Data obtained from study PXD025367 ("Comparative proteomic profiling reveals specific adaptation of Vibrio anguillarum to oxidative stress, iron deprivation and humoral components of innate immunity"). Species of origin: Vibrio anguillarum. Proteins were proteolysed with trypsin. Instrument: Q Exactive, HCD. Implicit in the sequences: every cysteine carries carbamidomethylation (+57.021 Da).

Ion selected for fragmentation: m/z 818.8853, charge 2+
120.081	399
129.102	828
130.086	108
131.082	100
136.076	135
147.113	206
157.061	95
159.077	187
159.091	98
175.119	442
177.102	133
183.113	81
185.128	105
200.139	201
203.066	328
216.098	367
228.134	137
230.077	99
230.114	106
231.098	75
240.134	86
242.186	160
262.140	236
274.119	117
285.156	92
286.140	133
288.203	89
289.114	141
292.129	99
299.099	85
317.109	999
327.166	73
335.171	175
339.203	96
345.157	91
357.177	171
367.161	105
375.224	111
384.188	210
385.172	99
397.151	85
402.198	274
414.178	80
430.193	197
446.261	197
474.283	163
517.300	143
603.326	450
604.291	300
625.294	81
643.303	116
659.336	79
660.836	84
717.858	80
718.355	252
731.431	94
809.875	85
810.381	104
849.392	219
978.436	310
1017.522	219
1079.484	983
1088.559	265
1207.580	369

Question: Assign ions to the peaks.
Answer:
* 159.091 = Imm-W
* 175.119 = y1
* 200.139 = NL-CO internal
* 203.066 = b2
* 228.134 = NL internal
* 230.077 = DN internal
* 231.098 = TE internal
* 242.186 = LK internal
* 288.203 = y2
* 289.114 = a3
* 299.099 = b3-H2O
* 317.109 = b3
* 402.198 = a4
* 430.193 = b4
* 474.283 = y3
* 603.326 = y4
* 604.291 = y9++
* 659.336 = b6
* 660.836 = y10++
* 717.858 = y11++
* 718.355 = y5
* 809.875 = prec-H2O++
* 810.381 = prec-H2O++ 13C
* 849.392 = y6
* 978.436 = y7
* 1079.484 = y8
* 1207.580 = y9

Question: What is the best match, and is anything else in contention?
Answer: SDNLKTEMDEWIR
Reliability: 99%
Lower-ranked matches: n/a
Probable second peptide in the scan: SAGFSVAGGGDTLAAIDK, 2+, precursor 818.91. Ions: y1 147.113, b2 159.077, b3 216.098, y2 262.140, y3 375.224, y4 446.261, y5 517.300, y7 731.431, y11 1017.522, y12 1088.559